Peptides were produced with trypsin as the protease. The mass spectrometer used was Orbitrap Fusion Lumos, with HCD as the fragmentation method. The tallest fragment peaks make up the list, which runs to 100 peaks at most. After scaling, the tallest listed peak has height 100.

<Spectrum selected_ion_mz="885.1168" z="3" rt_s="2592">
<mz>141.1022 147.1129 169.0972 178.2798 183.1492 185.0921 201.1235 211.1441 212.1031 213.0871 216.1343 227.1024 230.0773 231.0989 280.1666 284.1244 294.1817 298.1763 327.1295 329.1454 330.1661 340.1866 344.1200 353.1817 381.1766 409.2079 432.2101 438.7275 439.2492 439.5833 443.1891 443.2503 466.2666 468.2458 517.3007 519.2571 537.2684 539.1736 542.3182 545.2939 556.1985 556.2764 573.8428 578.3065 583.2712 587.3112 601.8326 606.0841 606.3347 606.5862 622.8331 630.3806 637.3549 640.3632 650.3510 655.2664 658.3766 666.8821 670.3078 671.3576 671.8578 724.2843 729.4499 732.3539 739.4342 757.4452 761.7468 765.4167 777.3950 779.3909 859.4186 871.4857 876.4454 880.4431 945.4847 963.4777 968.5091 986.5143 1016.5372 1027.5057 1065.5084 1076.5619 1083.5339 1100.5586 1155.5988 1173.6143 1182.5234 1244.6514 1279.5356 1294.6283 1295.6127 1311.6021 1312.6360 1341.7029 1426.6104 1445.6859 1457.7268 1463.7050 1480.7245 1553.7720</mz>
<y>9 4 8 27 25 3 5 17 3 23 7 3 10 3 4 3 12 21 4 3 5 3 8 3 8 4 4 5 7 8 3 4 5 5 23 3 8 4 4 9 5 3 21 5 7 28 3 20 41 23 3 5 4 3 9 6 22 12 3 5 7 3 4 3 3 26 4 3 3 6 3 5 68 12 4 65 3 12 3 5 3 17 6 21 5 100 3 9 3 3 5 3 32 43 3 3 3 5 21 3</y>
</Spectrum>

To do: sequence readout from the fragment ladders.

The precursor ion (m/z 885.1168, charge 3+) has a neutral mass of 2652.329 Da.

y ions in order from the C-terminus, measured from water plus a proton (19.018):
y1 147.1129: +128.0951 = K
y2 294.1817: +147.0688 = F
y3 409.2079: +115.0262 = D
y4 537.2684: +128.0605 = Q
y5 650.3510: +113.0826 = L/I
y6 779.3909: +129.0399 = E
y7 876.4454: +97.0545 = P
y8 963.4777: +87.0323 = S
y9 1076.5619: +113.0842 = L/I
y10 1173.6143: +97.0524 = P
y11 1244.6514: +71.0371 = A
y12 1341.7029: +97.0515 = P
y14 1553.7720: +212.0691 = a gap that could be D + P
Last y -> MH+ (whole peptide): 1099.56 = a stretch that the mass alone does not identify

b series | from N-terminus | start H+ (1.007):
b2 216.1343: +215.1270 = a gap that could be K + S
b4 432.2101: +216.0758 = a gap that could be D + T, or E + S
b5 545.2939: +113.0838 = L/I
b6 658.3766: +113.0827 = L/I
b7 757.4452: +99.0686 = V
b8 871.4857: +114.0405 = N
b9 986.5143: +115.0286 = D
b10 1100.5586: +114.0443 = N
b12 1312.6360: +212.0774 = a gap that could be D + P
b14 1480.7245: +168.0885 = a gap that could be A + P

Together the steps give <gap 215.1270><gap 216.0758>LLVNDN<gap 212.0774>PAPLSPELQDFK, with each open stretch written as its mass. L is written for L/I.

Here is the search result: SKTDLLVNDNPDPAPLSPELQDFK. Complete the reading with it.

215.1270 Da is SK, whose residues add up to 215.127.
216.0758 Da is TD, whose residues add up to 216.075.
212.0774 Da is PD, whose residues add up to 212.080.
Whole peptide: calculated 2652.328 Da, measured 2652.329.

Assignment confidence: very high
Ions assigned:
- PA-CO internal, 141.1022
- y1+, 147.1129
- PA internal, 169.0972
- PL-CO internal, 183.1492
- SP internal, 185.0921
- LS internal, 201.1235
- PL internal, 211.1441
- NP internal, 212.1031
- PD internal, 213.0871
- b2+, 216.1343
- PE internal, 227.1024
- ND internal, 230.0773
- PLS-H2O internal, 280.1666
- DPA internal, 284.1244
- y2+, 294.1817
- PLS internal, 298.1763
- DNP internal, 327.1295
- VND internal, 329.1454
- TDL internal, 330.1661
- PEL internal, 340.1866
- NDN internal, 344.1200
- PDPA internal, 381.1766
- y3+, 409.2079
- b4+, 432.2101
- y7++, 438.7275
- VNDN internal, 443.1891
- TDLL internal, 443.2503
- PAPLS internal, 466.2666
- PELQ internal, 468.2458
- a5+, 517.3007
- y4-H2O+, 519.2571
- y4+, 537.2684
- b5+, 545.2939
- y10-H2O++, 578.3065
- PELQD internal, 583.2712
- y10++, 587.3112
- y11++, 622.8331
- a6+, 630.3806
- PLSPEL internal, 637.3549
- b6-H2O+, 640.3632
- y5+, 650.3510
- b6+, 658.3766
- y12++, 671.3576
- y12++ iso1, 671.8578
- a7+, 729.4499
- b14-NH3++, 732.3539
- b7-H2O+, 739.4342
- b7+, 757.4452
- y14++, 777.3950
- y6+, 779.3909
- y7-NH3+, 859.4186
- b8+, 871.4857
- y7+, 876.4454
- b17-H2O++, 880.4431
- y8+, 963.4777
- b9-H2O+, 968.5091
- b9+, 986.5143
- y9+, 1076.5619
- b10-NH3+, 1083.5339
- b10+, 1100.5586
- y10-H2O+, 1155.5988
- y10+, 1173.6143
- y11+, 1244.6514
- b12-H2O+, 1294.6283
- b12-NH3+, 1295.6127
- b12+, 1312.6360
- y12+, 1341.7029
- b14-NH3+, 1463.7050
- b14+, 1480.7245
- y14+, 1553.7720